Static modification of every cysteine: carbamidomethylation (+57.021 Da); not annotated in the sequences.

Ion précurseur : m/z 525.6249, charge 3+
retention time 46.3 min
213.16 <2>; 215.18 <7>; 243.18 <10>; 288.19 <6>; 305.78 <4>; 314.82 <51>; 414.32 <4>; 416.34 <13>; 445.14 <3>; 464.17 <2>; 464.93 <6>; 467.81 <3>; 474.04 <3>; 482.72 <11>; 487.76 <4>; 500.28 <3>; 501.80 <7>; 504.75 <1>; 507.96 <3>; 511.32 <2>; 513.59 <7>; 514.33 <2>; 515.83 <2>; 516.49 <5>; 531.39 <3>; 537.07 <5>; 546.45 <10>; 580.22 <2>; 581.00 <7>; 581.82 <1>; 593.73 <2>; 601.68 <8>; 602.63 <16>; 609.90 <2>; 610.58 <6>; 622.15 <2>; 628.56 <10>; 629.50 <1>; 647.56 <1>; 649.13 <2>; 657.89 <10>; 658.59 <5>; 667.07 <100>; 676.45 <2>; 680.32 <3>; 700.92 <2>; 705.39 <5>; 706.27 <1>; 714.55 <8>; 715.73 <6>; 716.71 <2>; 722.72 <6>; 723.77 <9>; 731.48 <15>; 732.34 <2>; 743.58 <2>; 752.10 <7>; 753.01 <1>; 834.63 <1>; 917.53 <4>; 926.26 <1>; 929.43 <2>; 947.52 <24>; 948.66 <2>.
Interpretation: IELQYGKDPDIRK, 0.99
Elemental formula: C70H115N19O22; Intensity explained: 57%; Bonds covered: 8 of 12; Taxon: Rhizobium leguminosarum; Measured neutral mass: 1573.853 Da; Order not shown by the fragments: L3-Q4, G6-K7, I11-K13
What each peak is: 416.34 = y3 | 531.39 = y4 | 314.82 = y5++ | 743.58 = y6 | 464.93 = y8++ | 546.45 = y9++ | 667.07 = y11++ | 731.48 = y12++ | 243.18 = b2 | 947.52 = b8 | 657.89 = y11-H2O++ | 215.18 = a2 | 628.56 = y5 or b11-NH3++ | 948.66 = b8 iso1

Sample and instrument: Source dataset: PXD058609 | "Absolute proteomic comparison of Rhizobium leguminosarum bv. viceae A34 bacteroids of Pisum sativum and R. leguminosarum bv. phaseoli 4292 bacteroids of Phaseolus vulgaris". Recorded for this sample: material: root nodule bacteroids. Enzymatic digestion was performed using trypsin. Which instrument and fragmentation? LTQ Orbitrap and CID. Fragments were measured at unit resolution, so match them within 0.5 m/z.